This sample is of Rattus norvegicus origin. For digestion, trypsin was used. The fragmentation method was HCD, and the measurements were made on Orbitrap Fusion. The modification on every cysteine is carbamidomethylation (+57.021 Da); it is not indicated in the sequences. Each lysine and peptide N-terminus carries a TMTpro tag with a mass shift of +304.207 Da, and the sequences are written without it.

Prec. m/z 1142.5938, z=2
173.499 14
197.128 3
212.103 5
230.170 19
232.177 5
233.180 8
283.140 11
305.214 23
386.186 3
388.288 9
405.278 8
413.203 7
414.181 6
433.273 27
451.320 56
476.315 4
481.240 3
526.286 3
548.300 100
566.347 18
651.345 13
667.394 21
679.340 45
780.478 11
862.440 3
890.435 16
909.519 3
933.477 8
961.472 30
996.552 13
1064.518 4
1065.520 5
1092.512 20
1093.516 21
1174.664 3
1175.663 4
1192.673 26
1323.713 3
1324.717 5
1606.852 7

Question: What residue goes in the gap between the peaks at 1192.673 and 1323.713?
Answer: The gap equals 131.040 and corresponds to methionine (M), which has a residue mass of 131.040.

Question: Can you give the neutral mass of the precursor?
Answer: Mass (neutral) 2283.173 Da, computed as (m/z − 1.00728) × 2.

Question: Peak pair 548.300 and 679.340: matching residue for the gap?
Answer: The two peaks differ by 131.040; this matches methionine (M), residue mass 131.040.

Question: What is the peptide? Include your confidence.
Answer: QDMPNAMPVSELTDK - 99%

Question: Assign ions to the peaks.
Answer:
- 197.128: int. PV
- 212.103: int. PN
- 283.140: int. PNA
- 305.214: whole tag
- 405.278: a1
- 413.203: int. PVSE
- 414.181: int. MPNA
- 433.273: b1
- 451.320: y1
- 526.286: int. PVSEL
- 548.300: b2
- 566.347: y2
- 651.345: a3
- 667.394: y3
- 679.340: b3
- 780.478: y4
- 862.440: a5
- 890.435: b5
- 909.519: y5
- 933.477: a6
- 961.472: b6
- 996.552: y6
- 1064.518: a7
- 1065.520: a7 iso1
- 1092.512: b7
- 1093.516: b7 iso1
- 1174.664: y8-H2O
- 1175.663: y8-H2O iso1
- 1192.673: y8
- 1323.713: y9
- 1324.717: y9 iso1

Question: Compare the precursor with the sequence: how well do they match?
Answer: Calculated m/z: 1142.5941; error: -0.2 ppm.

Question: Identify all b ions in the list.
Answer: b1, b2, b3, b5, b6 and b7.

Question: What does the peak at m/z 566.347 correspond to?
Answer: That's y2 at m/z 566.347, in other words the last 2 residues (DK), charge 1+.